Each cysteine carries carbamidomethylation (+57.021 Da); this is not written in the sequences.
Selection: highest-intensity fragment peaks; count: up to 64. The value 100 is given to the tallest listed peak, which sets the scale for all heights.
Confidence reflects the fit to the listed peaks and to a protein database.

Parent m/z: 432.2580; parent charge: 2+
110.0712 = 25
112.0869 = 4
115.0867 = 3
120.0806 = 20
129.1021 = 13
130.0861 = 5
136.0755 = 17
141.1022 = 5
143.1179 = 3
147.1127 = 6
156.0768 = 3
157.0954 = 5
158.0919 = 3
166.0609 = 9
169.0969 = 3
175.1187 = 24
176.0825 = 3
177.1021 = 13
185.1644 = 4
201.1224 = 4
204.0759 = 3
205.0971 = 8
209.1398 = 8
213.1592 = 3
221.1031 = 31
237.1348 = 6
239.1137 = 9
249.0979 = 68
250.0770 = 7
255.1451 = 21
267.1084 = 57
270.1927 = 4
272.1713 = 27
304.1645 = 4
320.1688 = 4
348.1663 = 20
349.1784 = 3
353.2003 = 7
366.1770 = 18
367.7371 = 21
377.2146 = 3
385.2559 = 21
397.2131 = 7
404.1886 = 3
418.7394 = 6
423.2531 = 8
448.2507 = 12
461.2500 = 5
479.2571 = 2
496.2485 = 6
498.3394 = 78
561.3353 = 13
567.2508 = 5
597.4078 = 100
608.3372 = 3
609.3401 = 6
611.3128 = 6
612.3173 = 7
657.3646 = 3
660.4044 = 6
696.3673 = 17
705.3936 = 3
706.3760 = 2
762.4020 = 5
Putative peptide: EHVIIPR
Confidence in the match: almost certain, 99%
Molecular formula: C39H66N12O10
Matched intensity: 64%
Backbone bonds with an ion: 6 of 6
Ions assigned: {"175.1187": "y1", "272.1713": "y2", "385.2559": "y3", "498.3394": "y4", "597.4078": "y5", "367.7371": "y6^2", "267.1084": "b2", "366.1770": "b3", "479.2571": "b4", "158.0919": "y1-NH3", "255.1451": "y2-NH3", "249.0979": "b2-H2O", "348.1663": "b3-H2O", "461.2500": "b4-H2O", "239.1137": "a2", "423.2531": "parent-H2O^2", "185.1644": "int VI-CO", "209.1398": "int HV-CO", "213.1592": "int VI", "237.1348": "int HV", "110.0712": "H immonium", "112.0869": "R-NH3 immonium"}

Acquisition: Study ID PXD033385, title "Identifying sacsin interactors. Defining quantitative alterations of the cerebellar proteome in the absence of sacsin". The study's record names Homo sapiens and Mus musculus. Recorded for this sample: strain: C57BL/6; material: cerebellum; genotype: Sacs knockout; extract: whole tissue lysate (8 M urea); method: Orbitrap Exploris 480. Enzymatic digestion was performed using trypsin. Ions fragmented via HCD.